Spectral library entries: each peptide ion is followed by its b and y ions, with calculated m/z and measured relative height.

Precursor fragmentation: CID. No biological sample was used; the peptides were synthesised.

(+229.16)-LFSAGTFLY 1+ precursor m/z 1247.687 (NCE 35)
490.323; 11 b2
577.355; 15 b3
648.392; 15 b4
705.413; 15 b5
806.461; 37 b6
905.440; 2 y8
953.529; 66 b7
1066.613; 100 b8

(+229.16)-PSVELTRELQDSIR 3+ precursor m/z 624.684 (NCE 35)
288.203; 1 y2
375.235; 32 y3
414.255; 2 b2
490.262; 5 y4
506.803; 6 b7²⁺
513.323; 5 b3
559.302; 2 y9²⁺
571.324; 9 b8²⁺
615.844; 18 y10²⁺
618.321; 6 y5
627.866; 2 b9²⁺
642.366; 17 b4
680.365; 1 y11²⁺
691.896; 13 b10²⁺
729.899; 2 y12²⁺
731.405; 7 y6
749.409; 100 b11²⁺
755.450; 8 b5
773.415; 4 y13²⁺
792.925; 27 b12²⁺
849.467; 14 b13²⁺
856.498; 15 b6
860.447; 10 y7

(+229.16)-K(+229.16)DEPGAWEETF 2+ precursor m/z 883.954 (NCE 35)
493.290; 5 b5²⁺
528.808; 19 b6²⁺
587.428; 5 b1
621.848; 18 b7²⁺
686.369; 56 b8²⁺
702.455; 69 b2
711.298; 1 y5
750.890; 100 b9²⁺
801.414; 49 b10²⁺
831.498; 24 b3
936.410; 20 y8
985.572; 4 b5
1056.609; 16 b6
1065.452; 8 y9
1242.688; 8 b7
1371.731; 5 b8
1500.773; 2 b9

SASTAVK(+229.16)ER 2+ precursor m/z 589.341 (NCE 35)
175.119; 26 y1
246.108; 5 b3
304.162; 10 y2
347.156; 4 b4
380.748; 11 y4²⁺
416.266; 20 y5²⁺
418.193; 7 b5
437.763; 5 b7²⁺
466.790; 27 y6²⁺
502.285; 10 b8²⁺
510.306; 76 y7²⁺
517.262; 22 b6
545.825; 34 y8²⁺
661.419; 23 y3
760.488; 28 y4
831.525; 21 y5
874.520; 22 b7
932.573; 13 y6
1003.562; 100 b8
1019.605; 41 y7

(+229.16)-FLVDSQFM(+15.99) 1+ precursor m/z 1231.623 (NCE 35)
377.239; 6 b1
490.323; 16 b2
589.391; 22 b3
704.418; 100 b4
791.450; 18 b5
855.392; 3 y7
919.509; 61 b6
1066.577; 80 b7

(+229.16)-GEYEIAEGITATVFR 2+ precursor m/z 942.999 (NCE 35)
287.192; 5 b1
322.187; 2 y2
404.240; 3 y7²⁺
416.234; 31 b2
421.256; 5 y3
432.751; 2 y8²⁺
497.272; 1 y9²⁺
522.303; 8 y4
532.790; 2 y10²⁺
579.298; 18 b3
589.332; 3 y11²⁺
593.341; 12 y5
653.854; 2 y12²⁺
694.388; 18 y6
708.340; 100 b4
735.385; 1 y13²⁺
807.472; 19 y7
821.424; 88 b5
864.494; 90 y8
892.461; 68 b6
993.536; 33 y9
1021.504; 64 b7
1064.573; 72 y10
1078.525; 33 b8
1177.658; 61 y11
1191.609; 22 b9
1292.657; 11 b10
1306.700; 14 y12
1363.694; 3 b11
1464.742; 8 b12
1469.763; 26 y13
1563.810; 3 b13
1598.806; 7 y14
1710.879; 9 b14

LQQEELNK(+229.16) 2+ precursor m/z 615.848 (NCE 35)
242.150; 35 b2
370.208; 25 b3
376.276; 90 y1
431.248; 10 y5²⁺
490.319; 100 y2
495.277; 65 y6²⁺
499.251; 30 b4
559.306; 25 y7²⁺
603.403; 85 y3
628.294; 15 b5
732.445; 40 y4
741.378; 45 b6
855.421; 30 b7
861.488; 40 y5
989.547; 70 y6

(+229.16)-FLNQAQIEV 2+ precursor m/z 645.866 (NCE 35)
247.129; 20 y2
360.213; 20 y3
488.271; 17 y4
490.323; 10 b2
559.309; 17 y5
604.366; 5 b3
687.367; 2 y6
732.424; 12 b4
801.410; 10 y7
803.461; 27 b5
914.494; 5 y8
931.520; 81 b6
1044.604; 100 b7

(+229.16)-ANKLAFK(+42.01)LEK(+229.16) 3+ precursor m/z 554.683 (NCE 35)
272.176; 2 b3²⁺
301.207; 2 b1
309.705; 2 y3²⁺
328.718; 2 b4²⁺
364.237; 6 b5²⁺
376.276; 44 y1
394.758; 19 y4²⁺
415.250; 6 b2
437.771; 8 b6²⁺
468.292; 41 y5²⁺
503.810; 6 y6²⁺
505.318; 100 y2
522.824; 62 b7²⁺
543.345; 14 b3
579.366; 65 b8²⁺
618.402; 81 y3
643.887; 29 b9²⁺
656.429; 10 b4
681.421; 3 y9²⁺
727.466; 26 b5
788.508; 16 y4
874.535; 8 b6
935.576; 14 y5
1006.613; 2 y6
1044.640; 2 b7